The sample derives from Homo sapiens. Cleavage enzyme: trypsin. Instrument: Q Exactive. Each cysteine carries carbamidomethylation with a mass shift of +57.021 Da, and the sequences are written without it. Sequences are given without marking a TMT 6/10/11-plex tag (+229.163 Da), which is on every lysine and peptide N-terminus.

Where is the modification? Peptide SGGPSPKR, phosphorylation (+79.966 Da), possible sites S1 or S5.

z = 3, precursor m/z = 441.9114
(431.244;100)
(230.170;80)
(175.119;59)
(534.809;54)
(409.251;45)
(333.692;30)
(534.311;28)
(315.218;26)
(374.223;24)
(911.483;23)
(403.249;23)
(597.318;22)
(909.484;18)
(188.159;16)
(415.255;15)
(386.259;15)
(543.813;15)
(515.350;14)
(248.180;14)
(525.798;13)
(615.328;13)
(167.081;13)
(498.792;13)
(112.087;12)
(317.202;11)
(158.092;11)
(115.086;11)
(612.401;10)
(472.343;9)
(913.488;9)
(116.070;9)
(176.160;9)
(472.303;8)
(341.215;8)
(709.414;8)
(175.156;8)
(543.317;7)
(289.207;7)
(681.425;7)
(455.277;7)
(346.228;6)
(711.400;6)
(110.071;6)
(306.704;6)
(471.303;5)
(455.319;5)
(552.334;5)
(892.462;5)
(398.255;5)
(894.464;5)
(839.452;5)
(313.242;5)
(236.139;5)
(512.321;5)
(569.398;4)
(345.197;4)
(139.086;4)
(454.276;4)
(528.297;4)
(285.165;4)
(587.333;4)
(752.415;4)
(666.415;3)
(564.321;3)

It is S5, and not S1, that fits b_1 at 317.202, b_2 at 374.223 and b_3 at 431.244. The modification lies on S5, hence SGGPS[Phospho]PKR.

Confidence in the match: firm
Fragment annotation:
* 431.244 = b_3
* 230.170 = whole tag
* 175.119 = y_1
* 409.251 = p-H3PO4+++
* 315.218 = y_3++
* 374.223 = b_2
* 403.249 = a_3
* 597.318 = b_5-H3PO4
* 515.350 = y_2-NH3
* 112.087 = immonium R-NH3
* 317.202 = b_1
* 158.092 = y_1-NH3
* 612.401 = y_3-NH3
* 289.207 = a_1
* 455.277 = y_7-H3PO4++
* 346.228 = a_2
* 306.704 = y_3-NH3++
* 455.319 = int. PK
* 398.255 = y_5-H3PO4++
* 528.297 = b_4